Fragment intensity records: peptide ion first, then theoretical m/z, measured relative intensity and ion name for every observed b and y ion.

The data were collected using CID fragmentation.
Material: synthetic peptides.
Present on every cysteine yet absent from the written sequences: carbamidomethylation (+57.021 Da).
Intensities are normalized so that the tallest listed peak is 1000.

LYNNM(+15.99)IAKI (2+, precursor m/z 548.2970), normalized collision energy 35
<pre>
#1 260.20(280) (y2)
#2 277.15(130) (b2)
#3 331.23(130) (y3)
#4 391.20(40) (b3)
#5 410.22(50) (y7++)
#6 444.32(70) (y4)
#7 482.75(430) (b8++)
#8 491.75(240) (y8++)
#9 505.24(40) (b4)
#10 591.35(30) (y5)
#11 652.28(80) (b5)
#12 705.40(120) (y6)
#13 765.36(110) (b6)
#14 819.44(1000) (y7)
#15 836.40(580) (b7)
#16 964.49(130) (b8)
#17 982.50(60) (y8)
</pre>

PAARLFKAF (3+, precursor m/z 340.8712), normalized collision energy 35
<pre>
#1 166.09(160) (y1)
#2 169.10(50) (b2)
#3 198.62(70) (b4++)
#4 237.12(70) (y2)
#5 256.65(10) (y4++)
#6 313.19(30) (y5++)
#7 328.70(20) (b6++)
#8 392.75(230) (b7++)
#9 426.76(370) (y7++)
#10 428.26(210) (b8++)
#11 462.28(1000) (y8++)
#12 509.32(10) (b5)
#13 625.37(10) (y5)
#14 656.39(30) (b6)
</pre>

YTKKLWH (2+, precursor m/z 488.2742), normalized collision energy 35
<pre>
#1 156.08(618) (y1)
#2 265.12(218) (b2)
#3 342.16(327) (y2)
#4 356.22(455) (y5++)
#5 393.21(109) (b3)
#6 406.74(909) (y6++)
#7 410.74(291) (b6++)
#8 455.24(455) (y3)
#9 521.31(200) (b4)
#10 583.34(782) (y4)
#11 634.39(218) (b5)
#12 711.43(1000) (y5)
#13 812.48(218) (y6)
#14 820.47(836) (b6)
</pre>

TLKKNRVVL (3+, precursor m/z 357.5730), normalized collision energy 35
<pre>
#1 132.10(170) (y1)
#2 215.14(100) (b2)
#3 231.17(30) (y2)
#4 243.67(20) (y4++)
#5 293.19(20) (b5++)
#6 300.70(300) (y5++)
#7 330.24(10) (y3)
#8 343.23(610) (b3)
#9 364.74(30) (y6++)
#10 371.24(30) (b6++)
#11 420.77(150) (b7++)
#12 428.79(1000) (y7++)
#13 470.31(960) (b8++)
#14 471.33(480) (b4)
#15 485.33(210) (y8++)
#16 486.34(130) (y4)
#17 585.37(10) (b5)
#18 600.38(80) (y5)
#19 728.48(30) (y6)
</pre>

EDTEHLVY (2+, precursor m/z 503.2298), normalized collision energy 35
<pre>
#1 182.08(1000) (y1)
#2 245.08(31) (b2)
#3 281.15(78) (y2)
#4 381.20(78) (y6++)
#5 394.23(31) (y3)
#6 412.69(188) (b7++)
#7 475.17(16) (b4)
#8 531.29(31) (y4)
#9 725.31(62) (b6)
#10 761.38(78) (y6)
#11 824.38(953) (b7)
</pre>

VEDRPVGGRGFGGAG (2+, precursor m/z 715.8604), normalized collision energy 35
<pre>
#1 229.12(10) (b2)
#2 344.15(20) (b3)
#3 465.21(20) (y6)
#4 466.24(40) (y11++)
#5 483.76(70) (b9++)
#6 500.25(160) (b4)
#7 512.27(30) (b10++)
#8 544.29(1000) (y12++)
#9 585.80(30) (b11++)
#10 597.30(10) (b5)
#11 601.80(820) (y13++)
#12 614.32(50) (b12++)
#13 621.31(20) (y7)
#14 642.83(90) (b13++)
#15 666.33(30) (y14++)
#16 678.33(100) (y8)
#17 696.37(40) (b6)
#18 735.35(100) (y9)
#19 753.39(20) (b7)
#20 810.41(20) (b8)
#21 834.42(30) (y10)
#22 931.47(550) (y11)
#23 966.51(10) (b9)
#24 1227.62(10) (b12)
</pre>

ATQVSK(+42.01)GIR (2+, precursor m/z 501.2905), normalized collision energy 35
<pre>
#1 173.09(70) (b2)
#2 175.12(300) (y1)
#3 258.17(50) (y4++)
#4 288.20(130) (y2)
#5 301.15(230) (b3)
#6 301.68(60) (y5++)
#7 329.18(40) (b6++)
#8 345.22(600) (y3)
#9 351.22(40) (y6++)
#10 357.69(30) (b7++)
#11 400.22(660) (b4)
#12 414.23(90) (b8++)
#13 415.25(820) (y7++)
#14 465.77(280) (y8++)
#15 487.25(110) (b5)
#16 515.33(250) (y4)
#17 602.36(1000) (y5)
#18 657.36(270) (b6)
#19 701.43(810) (y6)
#20 714.38(130) (b7)
#21 827.46(370) (b8)
#22 829.49(210) (y7)
</pre>

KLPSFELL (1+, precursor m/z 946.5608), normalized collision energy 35
<pre>
#1 573.34(100) (b5)
#2 702.38(160) (b6)
#3 705.38(1000) (y6)
#4 815.47(490) (b7)
#5 818.47(300) (y7)
</pre>

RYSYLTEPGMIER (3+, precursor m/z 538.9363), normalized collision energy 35
<pre>
#1 175.12(22) (y1)
#2 304.16(33) (y2)
#3 342.18(44) (b5++)
#4 351.68(1000) (y6++)
#5 392.70(99) (b6++)
#6 407.20(77) (b3)
#7 416.21(66) (y7++)
#8 417.25(121) (y3)
#9 457.22(363) (b7++)
#10 466.73(77) (y8++)
#11 505.75(66) (b8++)
#12 523.27(44) (y9++)
#13 548.29(44) (y4)
#14 570.27(44) (b4)
#15 599.78(77) (b10++)
#16 605.31(88) (y5)
#17 648.32(11) (y11++)
#18 656.32(55) (b11++)
#19 683.35(165) (b5)
#20 702.36(890) (y6)
#21 720.85(44) (b12++)
#22 729.85(11) (y12++)
#23 784.40(99) (b6)
#24 831.40(44) (y7)
#25 913.44(483) (b7)
#26 932.45(33) (y8)
</pre>